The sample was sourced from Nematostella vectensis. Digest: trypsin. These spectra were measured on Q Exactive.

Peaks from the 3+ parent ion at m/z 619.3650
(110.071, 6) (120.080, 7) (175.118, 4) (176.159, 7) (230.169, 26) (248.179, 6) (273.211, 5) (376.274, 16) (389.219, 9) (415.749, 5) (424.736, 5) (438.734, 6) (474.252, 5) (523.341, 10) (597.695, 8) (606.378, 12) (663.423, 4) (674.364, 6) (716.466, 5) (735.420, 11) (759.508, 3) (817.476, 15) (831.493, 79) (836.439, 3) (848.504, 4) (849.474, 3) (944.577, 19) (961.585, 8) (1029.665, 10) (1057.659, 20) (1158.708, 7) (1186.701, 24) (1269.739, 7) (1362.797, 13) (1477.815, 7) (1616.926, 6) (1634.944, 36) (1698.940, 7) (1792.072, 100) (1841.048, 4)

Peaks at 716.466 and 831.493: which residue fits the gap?
Subtraction gives 115.027, which matches the residue mass of aspartate (D) (115.027).

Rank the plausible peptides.
1. [TMT6plex]-K[TMT6plex]EDLLEM[Oxidation]FK[TMT6plex] (0.99)

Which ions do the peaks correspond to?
[(376.274, "y1 +K[TMT6plex]"), (523.341, "y2 +F"), (716.466, "b2 +[TMT6plex]-K[TMT6plex]E"), (831.493, "b3 +D"), (944.577, "b4 +L"), (1057.659, "b5 +L"), (1186.701, "b6 +E"), (606.378, "y3-CH4SO"), (735.420, "y4-CH4SO"), (848.504, "y5-CH4SO"), (961.585, "y6-CH4SO"), (1269.739, "b7-CH4SO"), (1029.665, "a5"), (1158.708, "a6"), (120.080, "immonium F"), (230.169, "cleaved tag")]

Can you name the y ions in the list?
y1 and y2.

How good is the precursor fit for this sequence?
Calculation gives m/z 619.3651, hence an error of -0.1 ppm.

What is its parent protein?
threonine--tRNA ligase (NEMVEDRAFT_v1g219591, A7SYN6), residues 59 to 67.

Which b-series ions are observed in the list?
b2, b3, b4, b5 and b6.